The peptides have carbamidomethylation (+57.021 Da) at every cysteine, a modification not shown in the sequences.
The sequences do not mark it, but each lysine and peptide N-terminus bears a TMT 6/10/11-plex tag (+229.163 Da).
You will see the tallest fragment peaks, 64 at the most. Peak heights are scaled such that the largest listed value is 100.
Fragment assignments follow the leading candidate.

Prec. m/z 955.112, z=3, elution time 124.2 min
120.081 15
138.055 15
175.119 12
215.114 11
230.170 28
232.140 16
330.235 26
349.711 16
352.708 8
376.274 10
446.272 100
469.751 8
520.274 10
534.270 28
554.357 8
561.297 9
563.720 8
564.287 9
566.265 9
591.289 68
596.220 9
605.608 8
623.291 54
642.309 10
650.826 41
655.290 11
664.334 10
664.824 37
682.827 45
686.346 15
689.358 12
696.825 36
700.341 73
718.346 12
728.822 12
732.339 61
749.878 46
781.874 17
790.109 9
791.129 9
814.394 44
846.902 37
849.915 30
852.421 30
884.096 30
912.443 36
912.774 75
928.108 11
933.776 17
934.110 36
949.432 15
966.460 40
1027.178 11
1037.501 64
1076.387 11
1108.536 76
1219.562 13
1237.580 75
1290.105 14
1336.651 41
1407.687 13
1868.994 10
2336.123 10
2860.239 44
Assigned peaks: 175.119 [y1 +R], 232.140 [y2 +G], 446.272 [y4 +TI], 561.297 [y5 +D], 689.358 [y6 +Q], 852.421 [y7 +Y], 966.460 [y8 +N], 1037.501 [y9 +A], 1108.536 [y10 +A], 1237.580 [y11 +E], 1336.651 [y12 +V], 1407.687 [y13 +A], 655.290 [b8^2], 728.822 [b9^2 +F], 949.432 [b14^2], 215.114 [y2-NH3], 1219.562 [y11-H2O], 330.235 [a1], 933.776 [precursor-CH4SO^3], 120.081 [imm. F], 230.170 [intact tag], 934.110 [precursor-CH4SO^3 isotope]
Interpretation: QM(+15.99)REM(+15.99)EENFAVEAANYQDTIGR - 99%
Modifications: oxidation on M2 and oxidation on M5; Chemical formula: C116[13C]4H188N33[15N]O43S2; Calculated monoisotopic mass: 2862.3115 Da; Share of listed intensity explained: 39%; Backbone bonds with an ion: 13 of 21; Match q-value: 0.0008; Species: Homo sapiens

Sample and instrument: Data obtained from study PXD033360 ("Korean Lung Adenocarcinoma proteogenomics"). The material is from Homo sapiens. Sample conditions: material: lung tissue; clinical group: never-smoker lung adenocarcinoma without EGFR or ALK alteration; extract: tryptic peptides, high-pH reversed-phase fraction, global proteome; fraction: 6. The proteins had been digested by trypsin. Mass spectrometer: Q Exactive. Fragmentation method: HCD.